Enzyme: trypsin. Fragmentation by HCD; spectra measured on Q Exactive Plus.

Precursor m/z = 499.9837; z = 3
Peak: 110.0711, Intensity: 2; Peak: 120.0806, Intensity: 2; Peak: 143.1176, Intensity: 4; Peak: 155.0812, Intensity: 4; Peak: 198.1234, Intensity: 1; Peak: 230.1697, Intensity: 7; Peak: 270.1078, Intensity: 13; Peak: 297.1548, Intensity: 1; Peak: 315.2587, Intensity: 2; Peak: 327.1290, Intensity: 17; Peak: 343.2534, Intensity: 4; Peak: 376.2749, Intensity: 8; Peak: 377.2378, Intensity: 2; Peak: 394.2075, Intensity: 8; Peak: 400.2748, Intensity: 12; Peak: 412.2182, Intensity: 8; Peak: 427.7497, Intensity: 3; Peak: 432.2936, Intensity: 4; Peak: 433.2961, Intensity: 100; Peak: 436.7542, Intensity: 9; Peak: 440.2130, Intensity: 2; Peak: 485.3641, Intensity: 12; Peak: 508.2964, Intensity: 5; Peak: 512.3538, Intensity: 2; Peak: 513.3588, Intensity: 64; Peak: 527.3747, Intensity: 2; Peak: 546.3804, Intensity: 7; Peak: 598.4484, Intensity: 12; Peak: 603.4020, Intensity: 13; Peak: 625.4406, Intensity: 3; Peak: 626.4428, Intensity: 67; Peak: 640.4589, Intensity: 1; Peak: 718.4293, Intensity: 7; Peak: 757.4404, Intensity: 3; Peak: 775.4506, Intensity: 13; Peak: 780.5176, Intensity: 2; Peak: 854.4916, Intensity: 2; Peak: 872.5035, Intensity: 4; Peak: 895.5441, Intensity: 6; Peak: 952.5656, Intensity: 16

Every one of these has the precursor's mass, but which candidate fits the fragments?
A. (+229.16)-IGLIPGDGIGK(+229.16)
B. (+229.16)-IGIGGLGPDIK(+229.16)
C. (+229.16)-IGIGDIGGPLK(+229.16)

It's A: (+229.16)-IGLIPGDGIGK(+229.16). b and y ions that find a matching peak: 15 for A, 4 for B and 4 for C.

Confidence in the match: confident, 99%
Assigned peaks: 155.0812 is int. PG; 230.1697 is intact tag; 270.1078 is int. PGD; 315.2587 is a1+; 327.1290 is int. PGDG; 343.2534 is b1+; 376.2749 is y1+; 400.2748 is b2+; 427.7497 is y7-H2O++; 433.2961 is y2+; 436.7542 is y7++; 440.2130 is int. PGDGI; 485.3641 is a3+; 513.3588 is b3+; 546.3804 is y3+; 598.4484 is a4+; 603.4020 is y4+; 626.4428 is b4+; 718.4293 is y5+; 757.4404 is y6-H2O+; 775.4506 is y6+; 780.5176 is b6+; 854.4916 is y7-H2O+; 872.5035 is y7+; 895.5441 is b7+; 952.5656 is b8+